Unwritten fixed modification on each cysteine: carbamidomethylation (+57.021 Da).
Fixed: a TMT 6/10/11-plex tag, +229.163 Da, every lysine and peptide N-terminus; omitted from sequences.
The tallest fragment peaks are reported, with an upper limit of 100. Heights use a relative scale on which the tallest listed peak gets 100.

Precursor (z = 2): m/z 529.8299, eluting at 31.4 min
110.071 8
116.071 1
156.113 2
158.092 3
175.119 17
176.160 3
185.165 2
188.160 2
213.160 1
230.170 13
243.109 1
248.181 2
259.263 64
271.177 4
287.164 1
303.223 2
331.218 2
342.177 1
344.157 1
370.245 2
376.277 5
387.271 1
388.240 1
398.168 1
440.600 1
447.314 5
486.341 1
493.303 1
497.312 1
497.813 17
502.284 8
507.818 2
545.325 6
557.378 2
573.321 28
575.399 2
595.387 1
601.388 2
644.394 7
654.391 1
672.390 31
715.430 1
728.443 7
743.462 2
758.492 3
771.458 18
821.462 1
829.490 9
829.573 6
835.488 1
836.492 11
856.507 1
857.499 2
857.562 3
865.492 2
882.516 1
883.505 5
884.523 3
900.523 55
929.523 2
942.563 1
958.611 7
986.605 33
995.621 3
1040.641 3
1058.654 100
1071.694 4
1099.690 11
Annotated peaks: 175.119 -> y1, 387.271 -> y3, 486.341 -> y4, 557.378 -> y5, 728.443 -> y7, 331.218 -> b1, 388.240 -> b2, 502.284 -> b3, 573.321 -> b4, 672.390 -> b5, 771.458 -> b6, 158.092 -> y1-NH3, 271.177 -> y2-NH3, 370.245 -> y3-NH3, 654.391 -> y6-NH3, 303.223 -> a1, 545.325 -> a4, 644.394 -> a5, 743.462 -> a6, 1058.654 -> parent, 243.109 -> GNA internal, 342.177 -> GNAV internal, 230.170 -> cleaved tag
Call: TGNAVVLR
Match probability: 99%
Close rivals: none
Modified residues: only the fixed ones
Molecular formula: C43[13C]4H84N13[15N]O13
Calculated monoisotopic mass: 1057.6447 Da
Matched intensity: 46%
Bond coverage: 7 of 7
Species: Bacillus subtilis

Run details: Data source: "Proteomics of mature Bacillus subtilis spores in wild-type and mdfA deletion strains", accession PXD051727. The sample was taken from Bacillus subtilis PY79. Sample conditions: strain: PY79; material: mature spores; extract: high pH reversed-phase peptide fraction; fraction: 5. The peptides come from proteins digested with trypsin. Acquired on Orbitrap Fusion.